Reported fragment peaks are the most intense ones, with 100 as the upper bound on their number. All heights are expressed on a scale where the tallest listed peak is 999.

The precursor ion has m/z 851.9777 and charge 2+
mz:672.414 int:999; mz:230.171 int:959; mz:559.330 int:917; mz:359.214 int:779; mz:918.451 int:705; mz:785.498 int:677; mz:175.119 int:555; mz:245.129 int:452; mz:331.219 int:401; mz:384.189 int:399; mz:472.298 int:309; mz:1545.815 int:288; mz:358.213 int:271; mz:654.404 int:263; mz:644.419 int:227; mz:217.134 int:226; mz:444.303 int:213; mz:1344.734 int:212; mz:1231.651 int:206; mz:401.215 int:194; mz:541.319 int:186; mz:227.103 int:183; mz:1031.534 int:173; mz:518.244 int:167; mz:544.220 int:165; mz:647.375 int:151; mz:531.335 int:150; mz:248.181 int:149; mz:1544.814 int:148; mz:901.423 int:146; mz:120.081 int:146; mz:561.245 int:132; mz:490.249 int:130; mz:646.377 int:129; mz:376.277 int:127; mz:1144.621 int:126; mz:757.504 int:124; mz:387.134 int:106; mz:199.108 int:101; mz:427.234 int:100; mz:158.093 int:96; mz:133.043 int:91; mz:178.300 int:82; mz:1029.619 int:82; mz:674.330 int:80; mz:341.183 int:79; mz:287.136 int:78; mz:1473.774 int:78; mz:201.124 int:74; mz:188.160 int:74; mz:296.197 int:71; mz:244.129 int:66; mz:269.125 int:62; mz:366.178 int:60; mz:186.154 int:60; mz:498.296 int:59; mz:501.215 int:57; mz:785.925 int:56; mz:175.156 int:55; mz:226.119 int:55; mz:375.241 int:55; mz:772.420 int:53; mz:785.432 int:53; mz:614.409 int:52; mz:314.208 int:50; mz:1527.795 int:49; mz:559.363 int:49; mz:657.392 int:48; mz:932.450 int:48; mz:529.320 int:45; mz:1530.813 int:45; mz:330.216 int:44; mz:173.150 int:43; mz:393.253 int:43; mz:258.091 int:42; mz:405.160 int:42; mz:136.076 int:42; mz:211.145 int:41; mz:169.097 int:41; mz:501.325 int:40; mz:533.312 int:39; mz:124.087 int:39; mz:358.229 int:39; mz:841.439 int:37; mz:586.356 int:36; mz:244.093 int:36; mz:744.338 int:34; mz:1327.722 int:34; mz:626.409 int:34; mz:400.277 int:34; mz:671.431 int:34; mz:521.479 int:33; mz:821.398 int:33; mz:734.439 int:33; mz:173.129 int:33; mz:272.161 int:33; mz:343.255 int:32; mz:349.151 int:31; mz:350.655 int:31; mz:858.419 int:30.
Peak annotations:
175.119 y1 +R
401.215 y3 +PE
561.245 y4 +C(cam)
674.330 y5 +L
821.398 y6 +F
918.451 y7 +P
1031.534 y8 +I
1144.621 y9 +L
1231.651 y10 +S
1344.734 y11 +L
359.214 b1 +(tmt)-E
472.298 b2 +L
559.330 b3 +S
672.414 b4 +L
785.498 b5 +I
1029.619 b7 +PF
158.093 y1-NH3
287.136 y2-NH3
384.189 y3-NH3
544.220 y4-NH3
901.423 y7-NH3
541.319 b3-H2O
654.404 b4-H2O
331.219 a1
444.303 a2
531.335 a3
644.419 a4
757.504 a5
173.129 int. LS-CO
199.108 int. PE-CO
201.124 int. LS
211.145 int. IP
217.134 int. PF-CO
227.103 int. PE
245.129 int. PF
258.091 int. C(cam)P
296.197 int. LSL-H2O
314.208 int. LSL
358.213 int. IPF
387.134 int. C(cam)PE
518.244 int. PFLC(cam)
744.338 int. PFLC(cam)PE
120.081 imm. F
133.043 imm. C(cam)
230.171 intact tag
What it could be: {"(tmt)-ELSLIPFLC(cam)PER": "confident, 99%"}
Formula: C75[13C]4H128N17[15N]O21S | Bond coverage: 10 of 11 | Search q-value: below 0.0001 | Species: Mus musculus | Neutral mass: 1701.941 Da | Stretches of unproven order: P10-E11

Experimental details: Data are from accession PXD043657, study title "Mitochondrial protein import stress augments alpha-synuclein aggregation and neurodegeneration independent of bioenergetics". The specimen is from Mus musculus. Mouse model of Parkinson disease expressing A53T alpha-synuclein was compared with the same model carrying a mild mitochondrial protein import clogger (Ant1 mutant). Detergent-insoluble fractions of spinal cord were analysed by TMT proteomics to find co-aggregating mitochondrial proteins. The sample: material: spinal cord, Triton X-100 insoluble fraction; extract: 0.5% Triton X-100 insoluble fraction. Protease for the digest: trypsin. These spectra were measured on Orbitrap Fusion Lumos.